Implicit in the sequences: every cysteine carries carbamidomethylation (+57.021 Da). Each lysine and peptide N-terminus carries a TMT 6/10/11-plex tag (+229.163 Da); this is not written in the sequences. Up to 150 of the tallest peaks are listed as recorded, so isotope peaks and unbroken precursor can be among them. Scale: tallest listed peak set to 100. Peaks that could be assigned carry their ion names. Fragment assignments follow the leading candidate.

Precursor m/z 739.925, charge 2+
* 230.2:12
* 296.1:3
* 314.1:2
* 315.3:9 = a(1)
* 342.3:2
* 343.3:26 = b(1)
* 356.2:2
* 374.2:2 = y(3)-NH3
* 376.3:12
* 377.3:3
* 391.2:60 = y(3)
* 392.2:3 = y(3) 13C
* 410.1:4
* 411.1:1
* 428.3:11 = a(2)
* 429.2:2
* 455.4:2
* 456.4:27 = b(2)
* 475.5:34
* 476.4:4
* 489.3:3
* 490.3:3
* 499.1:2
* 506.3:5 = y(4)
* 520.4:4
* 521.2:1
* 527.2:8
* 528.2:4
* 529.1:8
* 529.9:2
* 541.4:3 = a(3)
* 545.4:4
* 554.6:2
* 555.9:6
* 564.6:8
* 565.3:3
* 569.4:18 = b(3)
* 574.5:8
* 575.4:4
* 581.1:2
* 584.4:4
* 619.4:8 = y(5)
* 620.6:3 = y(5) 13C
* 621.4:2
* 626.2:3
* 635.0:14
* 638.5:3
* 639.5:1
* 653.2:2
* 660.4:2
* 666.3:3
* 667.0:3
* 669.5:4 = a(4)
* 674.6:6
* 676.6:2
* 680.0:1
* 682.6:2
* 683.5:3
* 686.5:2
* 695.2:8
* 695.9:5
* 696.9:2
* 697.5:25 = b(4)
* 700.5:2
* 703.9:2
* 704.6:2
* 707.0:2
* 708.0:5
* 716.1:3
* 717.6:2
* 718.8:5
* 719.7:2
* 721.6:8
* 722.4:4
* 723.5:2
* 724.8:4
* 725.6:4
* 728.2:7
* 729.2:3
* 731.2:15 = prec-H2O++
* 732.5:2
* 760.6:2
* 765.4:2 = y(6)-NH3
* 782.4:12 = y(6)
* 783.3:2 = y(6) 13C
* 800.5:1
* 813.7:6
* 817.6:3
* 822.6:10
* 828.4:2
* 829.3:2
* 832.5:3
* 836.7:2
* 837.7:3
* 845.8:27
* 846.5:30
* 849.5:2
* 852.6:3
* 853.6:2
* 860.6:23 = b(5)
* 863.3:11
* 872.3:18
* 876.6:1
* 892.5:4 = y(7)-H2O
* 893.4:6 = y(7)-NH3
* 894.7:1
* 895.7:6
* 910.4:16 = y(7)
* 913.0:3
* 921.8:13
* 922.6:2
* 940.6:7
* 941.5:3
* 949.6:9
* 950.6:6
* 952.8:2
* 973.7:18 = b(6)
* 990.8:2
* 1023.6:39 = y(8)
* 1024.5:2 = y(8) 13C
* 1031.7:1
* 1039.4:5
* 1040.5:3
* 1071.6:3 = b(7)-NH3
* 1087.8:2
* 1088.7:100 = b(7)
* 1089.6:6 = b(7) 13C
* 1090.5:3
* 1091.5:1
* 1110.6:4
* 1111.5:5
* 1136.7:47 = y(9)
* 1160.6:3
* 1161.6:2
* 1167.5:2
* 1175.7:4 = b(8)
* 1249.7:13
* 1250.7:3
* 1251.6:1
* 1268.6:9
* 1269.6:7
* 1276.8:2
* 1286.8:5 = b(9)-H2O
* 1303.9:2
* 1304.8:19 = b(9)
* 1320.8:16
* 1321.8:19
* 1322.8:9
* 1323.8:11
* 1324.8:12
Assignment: LILQYLDSER (very high)
Monoisotopic mass: 1477.8343 Da
Explained intensity: 47%
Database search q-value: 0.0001
Measured neutral mass: 1477.835 Da
Residues whose order the peaks leave open: none

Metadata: The sample was obtained from Homo sapiens. Conditions of this sample: run type: fraction series; strain: Jurkat; material: cells; health: T-cell acute lymphoblastic leukemia cell line; time: 4 hours; tmt channels: vehicle (DMSO) x3, ALV1 1 µM, ALV2 1 µM; fraction: 10. Proteins were digested with trypsin. Instrument and fragmentation method: Orbitrap Fusion Lumos, CID. Fragment tolerance: 0.5 m/z.